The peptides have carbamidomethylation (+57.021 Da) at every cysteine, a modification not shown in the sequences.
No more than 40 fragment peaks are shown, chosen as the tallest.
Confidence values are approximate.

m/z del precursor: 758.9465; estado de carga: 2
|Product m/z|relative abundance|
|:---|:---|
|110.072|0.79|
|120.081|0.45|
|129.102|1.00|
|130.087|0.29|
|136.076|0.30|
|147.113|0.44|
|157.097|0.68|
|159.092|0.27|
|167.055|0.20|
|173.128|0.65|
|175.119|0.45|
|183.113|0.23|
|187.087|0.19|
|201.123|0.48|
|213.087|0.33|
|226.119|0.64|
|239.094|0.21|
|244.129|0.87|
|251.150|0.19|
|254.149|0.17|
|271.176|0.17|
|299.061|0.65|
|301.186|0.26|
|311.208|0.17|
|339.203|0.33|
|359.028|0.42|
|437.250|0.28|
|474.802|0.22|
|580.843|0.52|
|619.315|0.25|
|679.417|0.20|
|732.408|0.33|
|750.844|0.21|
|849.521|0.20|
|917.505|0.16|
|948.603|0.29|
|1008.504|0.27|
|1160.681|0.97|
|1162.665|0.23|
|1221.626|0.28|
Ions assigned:
- y1 +K, 147.113
- y3 +GP, 301.186
- y6 +HLK, 679.417
- y8 +GL, 849.521
- y9 +V, 948.603
- y9++, 474.802
- y11 +PD, 1160.681
- y11++, 580.843
- b1 +[Carbamyl]-I, 157.097
- b2 +S, 244.129
- y1-NH3, 130.087
- b2-H2O, 226.119
- b3-H2O, 339.203
- a1, 129.102
- SI-CO internal, 173.128
- SI-H2O internal, 183.113
- SI internal, 201.123
- PD internal, 213.087
- LH internal, 251.150
- H immonium, 110.072
ID: [Carbamyl]-ISIPDVGLHLKGPK [near certain]
PTMs: carbamylation on the N-terminus
Theoretical neutral mass: 1515.8773 Da
Backbone bonds with an ion: 8 of 13
Residues the ladder does not order: P4-D5, G7-L8, H9-K11, G12-P13

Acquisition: Organism: Homo sapiens. Sample conditions: material: lung tissue; clinical group: adjacent non-tumor lung; method: label-free LC-MS/MS, Q Exactive, basic reversed-phase fractionation; fraction: bRPLC fraction 11. Cleaved with trypsin. Fragmentation by HCD.